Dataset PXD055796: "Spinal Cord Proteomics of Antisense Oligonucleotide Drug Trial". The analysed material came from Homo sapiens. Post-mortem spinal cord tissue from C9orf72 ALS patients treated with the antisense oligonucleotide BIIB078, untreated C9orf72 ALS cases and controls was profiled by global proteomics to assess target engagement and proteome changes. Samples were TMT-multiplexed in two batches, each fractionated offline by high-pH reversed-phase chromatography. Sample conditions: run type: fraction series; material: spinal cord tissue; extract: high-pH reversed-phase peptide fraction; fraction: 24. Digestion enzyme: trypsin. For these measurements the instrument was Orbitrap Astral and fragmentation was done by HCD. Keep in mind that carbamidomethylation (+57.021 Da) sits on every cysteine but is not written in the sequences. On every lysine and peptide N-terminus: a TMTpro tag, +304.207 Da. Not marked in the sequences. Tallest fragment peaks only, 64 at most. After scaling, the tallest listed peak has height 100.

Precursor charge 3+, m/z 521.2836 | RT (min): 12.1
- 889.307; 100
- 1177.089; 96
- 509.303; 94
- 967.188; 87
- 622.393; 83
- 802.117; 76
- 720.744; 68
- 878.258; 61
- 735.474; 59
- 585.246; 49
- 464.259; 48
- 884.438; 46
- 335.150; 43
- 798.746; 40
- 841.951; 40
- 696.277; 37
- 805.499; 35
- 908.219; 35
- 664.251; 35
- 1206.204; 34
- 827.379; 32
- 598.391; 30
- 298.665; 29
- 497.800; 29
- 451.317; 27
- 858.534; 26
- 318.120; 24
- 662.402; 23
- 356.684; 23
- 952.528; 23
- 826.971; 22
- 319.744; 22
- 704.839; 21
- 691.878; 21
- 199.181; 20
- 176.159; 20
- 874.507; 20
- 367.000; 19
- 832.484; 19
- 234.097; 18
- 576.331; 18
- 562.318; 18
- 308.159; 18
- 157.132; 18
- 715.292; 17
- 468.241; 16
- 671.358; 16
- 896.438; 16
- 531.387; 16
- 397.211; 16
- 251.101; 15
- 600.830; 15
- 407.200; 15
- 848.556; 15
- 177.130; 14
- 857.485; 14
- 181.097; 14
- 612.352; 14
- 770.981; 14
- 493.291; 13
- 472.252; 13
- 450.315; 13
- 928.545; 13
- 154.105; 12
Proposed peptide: FGLLLESYCR [0.99]
PTMs: only the fixed ones | Chemical formula: C65[13C]7H113N15[15N]2O19S | Explained intensity: 22% | Backbone bonds with an ion: 6 of 9 | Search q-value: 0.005 | Protein: Phosphatidylinositol 4,5-bisphosphate 3-kinase catalytic subunit alpha isoform (PIK3CA, P42336) | Protein positions: 684-693 | Precursor neutral mass: 1560.829 Da
Fragment ions: y_2 at 335.150 | y_4 at 585.246 | y_6 at 827.379 | b_2 at 509.303 | b_3 at 622.393 | b_4 at 735.474 | b_5 at 848.556 | y_2-NH3 at 318.120 | y_5-H2O at 696.277